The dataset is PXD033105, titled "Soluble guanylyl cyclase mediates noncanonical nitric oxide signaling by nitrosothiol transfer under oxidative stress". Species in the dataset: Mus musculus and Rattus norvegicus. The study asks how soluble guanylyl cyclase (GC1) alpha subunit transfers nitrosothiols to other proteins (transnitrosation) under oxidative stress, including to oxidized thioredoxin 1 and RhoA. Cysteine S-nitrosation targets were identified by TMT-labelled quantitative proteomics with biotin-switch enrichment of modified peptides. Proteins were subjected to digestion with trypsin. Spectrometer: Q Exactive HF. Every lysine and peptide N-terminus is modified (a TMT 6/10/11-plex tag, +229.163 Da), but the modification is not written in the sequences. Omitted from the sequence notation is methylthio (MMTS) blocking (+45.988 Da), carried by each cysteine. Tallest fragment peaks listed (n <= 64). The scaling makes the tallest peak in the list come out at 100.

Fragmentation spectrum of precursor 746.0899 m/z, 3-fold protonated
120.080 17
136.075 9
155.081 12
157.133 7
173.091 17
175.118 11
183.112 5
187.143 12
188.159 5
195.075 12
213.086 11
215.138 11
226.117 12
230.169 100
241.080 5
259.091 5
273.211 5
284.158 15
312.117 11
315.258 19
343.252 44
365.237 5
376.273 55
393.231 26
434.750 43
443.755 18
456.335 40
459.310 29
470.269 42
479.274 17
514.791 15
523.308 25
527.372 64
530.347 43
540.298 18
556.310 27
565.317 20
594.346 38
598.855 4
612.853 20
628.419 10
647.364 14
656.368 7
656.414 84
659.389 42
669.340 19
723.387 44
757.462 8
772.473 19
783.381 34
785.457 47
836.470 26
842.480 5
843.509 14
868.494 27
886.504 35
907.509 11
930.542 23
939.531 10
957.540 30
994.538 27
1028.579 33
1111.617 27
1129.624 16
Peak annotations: 376.273 is y1, 523.308 is y2, 594.346 is y3, 723.387 is y4, 836.470 is y5, 907.509 is y6, 994.538 is y7, 343.252 is b1, 456.335 is b2, 527.372 is b3, 656.414 is b4, 785.457 is b5, 886.504 is b6, 957.540 is b7, 1028.579 is b8, 1129.624 is b9, 459.310 is y2-CH4SO, 530.347 is y3-CH4SO, 659.389 is y4-CH4SO, 772.473 is y5-CH4SO, 843.509 is y6-CH4SO, 930.542 is y7-CH4SO, 868.494 is b6-H2O, 939.531 is b7-H2O, 1111.617 is b9-H2O, 315.258 is a1, 628.419 is a4, 757.462 is a5, 155.081 is internal TA-H2O, 173.091 is internal TA, 187.143 is internal TI-CO, 215.138 is internal TI, 241.080 is internal EE-H2O, 259.091 is internal EE, 230.169 is cleaved tag
Top candidate: LLAEETAATISAIEAM[+15.9949]K
Confidence in the match: good, 90%
PTMs: oxidation on M16
Formula: C92[13C]8H172N20[15N]2O32S
Theoretical neutral mass: 2235.2438 Da
Explained intensity: 70%
Bonds covered: 16 of 16
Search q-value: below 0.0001
Order taken from the database: none